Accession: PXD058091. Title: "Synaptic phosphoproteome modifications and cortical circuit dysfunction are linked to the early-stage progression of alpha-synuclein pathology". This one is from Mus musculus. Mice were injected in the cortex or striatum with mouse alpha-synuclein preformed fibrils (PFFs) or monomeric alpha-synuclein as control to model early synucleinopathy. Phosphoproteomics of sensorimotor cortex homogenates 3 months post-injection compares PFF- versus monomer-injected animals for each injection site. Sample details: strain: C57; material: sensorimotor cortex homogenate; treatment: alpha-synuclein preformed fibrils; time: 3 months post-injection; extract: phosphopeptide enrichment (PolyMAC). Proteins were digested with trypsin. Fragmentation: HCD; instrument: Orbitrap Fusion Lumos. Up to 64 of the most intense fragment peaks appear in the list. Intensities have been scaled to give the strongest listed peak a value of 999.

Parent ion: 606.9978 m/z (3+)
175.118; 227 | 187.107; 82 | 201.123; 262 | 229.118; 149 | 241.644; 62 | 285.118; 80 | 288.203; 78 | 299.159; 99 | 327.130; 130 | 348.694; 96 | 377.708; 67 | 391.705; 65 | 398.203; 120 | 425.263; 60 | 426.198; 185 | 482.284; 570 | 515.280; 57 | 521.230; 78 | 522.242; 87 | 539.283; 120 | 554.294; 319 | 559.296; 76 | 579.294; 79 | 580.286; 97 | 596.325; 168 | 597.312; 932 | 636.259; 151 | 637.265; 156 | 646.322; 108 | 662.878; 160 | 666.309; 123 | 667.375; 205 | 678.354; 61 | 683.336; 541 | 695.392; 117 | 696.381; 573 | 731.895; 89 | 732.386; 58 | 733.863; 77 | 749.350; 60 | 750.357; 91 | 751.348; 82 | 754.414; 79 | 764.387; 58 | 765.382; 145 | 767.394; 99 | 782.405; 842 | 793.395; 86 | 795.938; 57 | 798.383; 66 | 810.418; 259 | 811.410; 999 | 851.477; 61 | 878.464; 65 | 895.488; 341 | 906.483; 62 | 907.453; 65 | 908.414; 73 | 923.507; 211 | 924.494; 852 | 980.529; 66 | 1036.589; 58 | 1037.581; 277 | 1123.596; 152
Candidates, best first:
- DIKPDNVLLDVNGHIR isolated at M+1: probable
Theoretical neutral mass: 1816.9795 Da | Share of listed intensity explained: 44% | Cleavages seen: 11 of 15 | Precursor neutral mass: 1817.972 Da (M+1 peak)
Annotation:
mz,ion
175.118,y(1)
288.203,y(2)
425.263,y(3)
482.284,y(4)
241.644,y(4)^2
596.325,y(5)
695.392,y(6)
810.418,y(7)
923.507,y(8)
1036.589,y(9)
229.118,b(2)
683.336,b(6)
782.405,b(7)
391.705,b(7)^2
895.488,b(8)
1123.596,b(10)
579.294,y(5)-NH3
793.395,y(7)-NH3
906.483,y(8)-NH3
666.309,b(6)-NH3
764.387,b(7)-H2O
765.382,b(7)-NH3
878.464,b(8)-NH3
201.123,a(2)
327.130,PDN internal
426.198,PDNV internal
539.283,PDNVL internal
Probable co-eluting peptide: KGTDIMYTGTLDC[Carbamidomethyl]WR [z=3] - b(5) 515.280, y(3) 521.230, y(4) 636.259, b(6) 646.322